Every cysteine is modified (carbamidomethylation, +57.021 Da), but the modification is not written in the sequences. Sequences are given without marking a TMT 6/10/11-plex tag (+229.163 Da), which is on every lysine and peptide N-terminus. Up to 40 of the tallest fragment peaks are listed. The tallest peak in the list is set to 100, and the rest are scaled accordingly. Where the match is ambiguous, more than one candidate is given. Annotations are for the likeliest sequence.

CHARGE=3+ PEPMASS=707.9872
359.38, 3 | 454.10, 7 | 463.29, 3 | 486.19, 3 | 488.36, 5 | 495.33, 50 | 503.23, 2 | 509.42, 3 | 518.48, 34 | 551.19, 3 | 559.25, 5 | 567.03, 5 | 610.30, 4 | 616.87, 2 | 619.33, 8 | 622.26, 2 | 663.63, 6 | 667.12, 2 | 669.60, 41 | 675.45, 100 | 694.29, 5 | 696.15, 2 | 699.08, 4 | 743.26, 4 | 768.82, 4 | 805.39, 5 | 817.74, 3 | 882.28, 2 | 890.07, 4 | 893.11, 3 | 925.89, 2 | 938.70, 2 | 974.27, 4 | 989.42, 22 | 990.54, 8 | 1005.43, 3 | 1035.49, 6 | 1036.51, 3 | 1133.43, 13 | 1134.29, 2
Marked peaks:
359.38: y3
488.36: y4
495.33: y8(2+)
518.48: b8-H3PO4(2+)
551.19: b3
559.25: y9(2+)
610.30: b10-H3PO4(2+)
616.87: y10(2+)
619.33: y5
622.26: b4
675.45: prec-H3PO4(3+)
768.82: b12-H3PO4(2+)
805.39: y6
890.07: b14-H3PO4(2+)
989.42: y8
990.54: y8 iso1
1005.43: b7
1035.49: b8-H3PO4
1036.51: b8-H3PO4 iso1
1133.43: b8
1134.29: b8 iso1
First choice: ASYAS[+79.9663]TDQPSWMELAR (80%) or ASYAST[+79.9663]DQPSWMELAR (15%)
The peaks do not settle the modification site.
From protein: Capping protein inhibiting regulator of actin like (Cracdl, E9Q3M9)

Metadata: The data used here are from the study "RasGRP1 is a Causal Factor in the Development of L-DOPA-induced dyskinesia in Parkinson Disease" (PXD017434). Sample from Mus musculus. The proteins were cleaved with trypsin. Spectra were recorded on Orbitrap Fusion using CID fragmentation. Fragment masses are of low resolution, good to about 0.5 m/z.